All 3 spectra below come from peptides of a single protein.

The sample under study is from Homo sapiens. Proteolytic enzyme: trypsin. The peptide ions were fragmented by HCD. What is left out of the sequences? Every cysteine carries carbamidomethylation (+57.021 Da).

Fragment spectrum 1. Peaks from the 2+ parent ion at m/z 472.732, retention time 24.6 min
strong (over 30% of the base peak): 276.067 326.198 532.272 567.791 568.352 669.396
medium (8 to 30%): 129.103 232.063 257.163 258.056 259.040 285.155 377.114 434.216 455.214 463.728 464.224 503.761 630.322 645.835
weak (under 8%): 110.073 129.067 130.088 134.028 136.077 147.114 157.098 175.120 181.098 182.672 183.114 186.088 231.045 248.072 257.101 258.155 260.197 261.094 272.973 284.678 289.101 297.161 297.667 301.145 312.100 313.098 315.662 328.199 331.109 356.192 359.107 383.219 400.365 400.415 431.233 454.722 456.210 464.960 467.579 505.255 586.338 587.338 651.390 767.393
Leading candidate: CN(+0.98)TPPNLK (probable)
Peak assignments:
568.352,y5
276.067,b2
669.396,y6
326.198,y6-H2O^2+
377.114,b3
129.103,y1-H2O
463.728,p-H2O^2+
259.040,b2-NH3
258.056,b2-H2O
147.114,y1
284.678,y5^2+
767.393,y7-NH3
359.107,b3-H2O
651.390,y6-H2O
260.197,y2
248.072,a2
130.088,y1-NH3

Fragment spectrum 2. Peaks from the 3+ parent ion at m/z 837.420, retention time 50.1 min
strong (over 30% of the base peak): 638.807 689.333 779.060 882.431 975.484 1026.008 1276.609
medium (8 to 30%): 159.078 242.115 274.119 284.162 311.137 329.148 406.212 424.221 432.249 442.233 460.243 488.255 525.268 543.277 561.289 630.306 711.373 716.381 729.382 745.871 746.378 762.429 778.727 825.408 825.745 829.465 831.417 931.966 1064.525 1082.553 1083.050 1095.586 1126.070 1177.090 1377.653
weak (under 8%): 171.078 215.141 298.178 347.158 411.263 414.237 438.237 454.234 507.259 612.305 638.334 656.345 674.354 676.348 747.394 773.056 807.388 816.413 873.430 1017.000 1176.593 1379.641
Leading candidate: ASTSLTSVSWITPN(+0.98)GTVMTHGAYK (confident)
Peak assignments:
1026.008,y19^2+
882.431,y16^2+
1276.609,y12
975.484,y18^2+
638.807,y12^2+
689.333,y13^2+
1083.050,y20^2+ M+1
931.966,y17^2+
1377.653,y13
442.233,b5-H2O
746.378,y14^2+ M+1
1126.070,y21^2+
329.148,b4-H2O
242.115,b3-H2O
460.243,b5
1082.553,y20^2+
745.871,y14^2+
729.382,b8-H2O
831.417,p-H2O^3+
543.277,b6-H2O
432.249,a5
1177.090,y22^2+ M+1
1064.525,y10
274.119,internal-SW
488.255,internal-SWIT
561.289,b6
159.078,b2
807.388,y7
215.141,internal-LT
747.394,b8
676.348,y6
347.158,b4
1017.000,y19-H2O^2+
1176.593,y22^2+
816.413,b9-H2O
438.237,y4
873.430,y16-H2O^2+

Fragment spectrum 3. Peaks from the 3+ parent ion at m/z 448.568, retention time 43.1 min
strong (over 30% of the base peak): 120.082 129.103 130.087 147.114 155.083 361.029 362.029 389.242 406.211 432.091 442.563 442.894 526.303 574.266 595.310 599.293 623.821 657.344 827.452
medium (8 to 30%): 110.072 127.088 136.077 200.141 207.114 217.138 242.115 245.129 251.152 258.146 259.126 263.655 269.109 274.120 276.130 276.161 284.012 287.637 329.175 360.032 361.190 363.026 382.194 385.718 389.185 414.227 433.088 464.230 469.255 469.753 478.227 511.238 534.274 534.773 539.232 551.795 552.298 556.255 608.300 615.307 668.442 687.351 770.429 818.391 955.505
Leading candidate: PGSFQGLMHLQ(+0.98)K (confident)
Peak assignments:
657.344,y5
623.821,y11^2+
442.894,p-NH3^3+
526.303,y4
827.452,y7
147.114,y1
574.266,b6
120.082,imm(F)
155.083,b2
129.103,y1-H2O
130.087,y1-NH3
389.242,y3
595.310,y10^2+
599.293,b11^2+
442.563,p-H2O^3+
263.655,y4^2+
329.175,y5^2+
110.072,imm(H)
478.227,b9^2+
389.185,b4
687.351,b7
615.307,y11-NH3^2+
552.298,y9^2+ M+1
556.255,b6-H2O
242.115,b3
361.190,a4
551.795,y9^2+
534.773,b10^2+
276.161,y2
127.088,a2
770.429,y6
258.146,y2-H2O
251.152,internal-HL
382.194,internal-LMH
511.238,internal-MHLQ(+0.98)
414.227,y7^2+
818.391,b8
955.505,y8
269.109,internal-MH
385.718,y6^2+

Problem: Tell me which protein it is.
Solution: Leucine-rich repeat-containing protein 4C (LRRC4C, Q9HCJ2).

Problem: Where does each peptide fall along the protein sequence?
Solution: PGSFQGLMHLQK (236-247), CNTPPNLK (330-337), ASTSLTSVSWITPNGTVMTHGAYK (377-400).

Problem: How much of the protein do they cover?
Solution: Covered: 44 of 640 residues = 7%.